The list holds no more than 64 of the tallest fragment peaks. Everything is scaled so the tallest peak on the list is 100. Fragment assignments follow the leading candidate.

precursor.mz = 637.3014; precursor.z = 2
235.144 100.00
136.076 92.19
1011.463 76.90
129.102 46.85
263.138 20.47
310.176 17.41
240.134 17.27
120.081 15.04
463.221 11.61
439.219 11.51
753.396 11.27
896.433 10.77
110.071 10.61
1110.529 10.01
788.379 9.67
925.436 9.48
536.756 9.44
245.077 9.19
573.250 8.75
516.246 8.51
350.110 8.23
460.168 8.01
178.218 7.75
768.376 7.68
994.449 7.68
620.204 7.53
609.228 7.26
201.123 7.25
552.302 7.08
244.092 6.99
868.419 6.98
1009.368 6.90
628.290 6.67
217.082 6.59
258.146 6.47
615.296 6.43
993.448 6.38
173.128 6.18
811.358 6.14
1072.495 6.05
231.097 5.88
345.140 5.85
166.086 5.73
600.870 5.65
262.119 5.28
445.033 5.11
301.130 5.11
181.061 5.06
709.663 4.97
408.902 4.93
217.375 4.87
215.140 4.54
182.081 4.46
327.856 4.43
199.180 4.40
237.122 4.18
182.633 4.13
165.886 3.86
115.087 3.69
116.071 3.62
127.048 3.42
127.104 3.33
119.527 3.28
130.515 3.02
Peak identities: {"182.081": "y1", "310.176": "y2", "439.219": "y3", "552.302": "y4", "768.376": "y6", "896.433": "y7", "1011.463": "y8", "1110.529": "y9", "263.138": "b2", "993.448": "y8-H2O", "235.144": "a2", "628.290": "precursor-H2O²⁺", "217.082": "internal-TD", "240.134": "internal-EK-H2O", "244.092": "internal-DQ", "258.146": "internal-EK", "345.140": "internal-DQT", "460.168": "internal-DQTD", "136.076": "Imm-Y", "994.449": "y8-H2O+i"}
Top candidate: YVDQTDLEKY
Probability: 99%
Bonds covered: 8 of 9
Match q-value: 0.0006
Protein: Hydroxymethylglutaryl-CoA synthase, mitochondrial (HMGCS2, P54868)
Location: 67-76
Stretches of unproven order: T5-D6

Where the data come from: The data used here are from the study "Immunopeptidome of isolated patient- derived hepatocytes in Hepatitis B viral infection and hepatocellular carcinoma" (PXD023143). This one is from Homo sapiens. The sample: extract: HLA-I bound peptides (immunoprecipitation). Protease treatment was omitted before the peptides were measured. These are HCD spectra acquired on Orbitrap Fusion Lumos.